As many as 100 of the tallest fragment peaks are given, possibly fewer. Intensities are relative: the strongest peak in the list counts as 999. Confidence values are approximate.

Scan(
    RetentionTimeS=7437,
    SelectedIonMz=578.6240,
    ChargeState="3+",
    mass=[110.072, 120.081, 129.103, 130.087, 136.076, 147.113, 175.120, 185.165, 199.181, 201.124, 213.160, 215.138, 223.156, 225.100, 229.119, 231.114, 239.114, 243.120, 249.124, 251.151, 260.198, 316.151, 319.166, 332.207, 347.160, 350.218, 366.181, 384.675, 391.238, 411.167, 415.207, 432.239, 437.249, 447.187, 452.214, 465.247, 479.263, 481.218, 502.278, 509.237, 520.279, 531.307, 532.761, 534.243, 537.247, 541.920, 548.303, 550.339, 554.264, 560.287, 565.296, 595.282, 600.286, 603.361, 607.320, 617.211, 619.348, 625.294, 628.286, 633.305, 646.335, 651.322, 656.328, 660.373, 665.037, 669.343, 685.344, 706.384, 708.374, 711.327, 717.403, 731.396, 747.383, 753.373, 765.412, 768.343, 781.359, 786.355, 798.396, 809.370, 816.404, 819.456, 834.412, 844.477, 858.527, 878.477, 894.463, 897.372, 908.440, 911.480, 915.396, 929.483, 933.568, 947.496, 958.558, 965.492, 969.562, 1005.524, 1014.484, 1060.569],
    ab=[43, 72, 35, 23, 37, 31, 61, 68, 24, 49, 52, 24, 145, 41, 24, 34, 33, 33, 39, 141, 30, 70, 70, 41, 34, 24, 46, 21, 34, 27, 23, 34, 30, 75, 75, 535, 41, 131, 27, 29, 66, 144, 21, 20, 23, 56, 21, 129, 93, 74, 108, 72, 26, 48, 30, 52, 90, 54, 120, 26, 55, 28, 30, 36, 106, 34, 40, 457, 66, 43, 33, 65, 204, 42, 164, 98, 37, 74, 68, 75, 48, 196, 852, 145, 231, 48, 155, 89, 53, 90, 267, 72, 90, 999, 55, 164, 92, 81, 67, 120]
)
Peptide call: THNGAFTGEISVEMIK (confidence 99%)
Error: +2.7 ppm
Share of listed intensity explained: 22%
Backbone bonds with an ion: 12 of 15
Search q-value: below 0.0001
Observed mass: 1732.850 Da
Fragment annotation:
| m/z | ion |
|---|---|
| 147.113 | y1 |
| 260.198 | y2 |
| 391.238 | y3 |
| 520.279 | y4 |
| 619.348 | y5 |
| 706.384 | y6 |
| 819.456 | y7 |
| 1005.524 | y9 |
| 239.114 | b2 |
| 481.218 | b5 |
| 628.286 | b6 |
| 786.355 | b8 |
| 915.396 | b9 |
| 129.103 | y1-H2O |
| 130.087 | y1-NH3 |
| 502.278 | y4-H2O |
| 711.327 | b7-H2O |
| 768.343 | b8-H2O |
| 384.675 | b8-H2O++ |
| 600.286 | a6 |
| 316.151 | internal SVE |
| 110.072 | imm(H) |
| 120.081 | imm(F) |

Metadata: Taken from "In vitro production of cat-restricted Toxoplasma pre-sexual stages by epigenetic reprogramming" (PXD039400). Species in the dataset: Homo sapiens and Toxoplasma gondii RH. Experimental condition: strain: RH AP2XII-1 mAID / AP2XI-2 mAID; material: infected human foreskin fibroblast cells; genotype: AP2XII-1 and AP2XI-2 conditional double knockdown (auxin-inducible degron); treatment: indole-3-acetic acid (AP2 depletion); time: 48 h; medium: DMEM with 10% fetal bovine serum. Enzymatic digestion was performed using trypsin. Instrument | Q Exactive HF.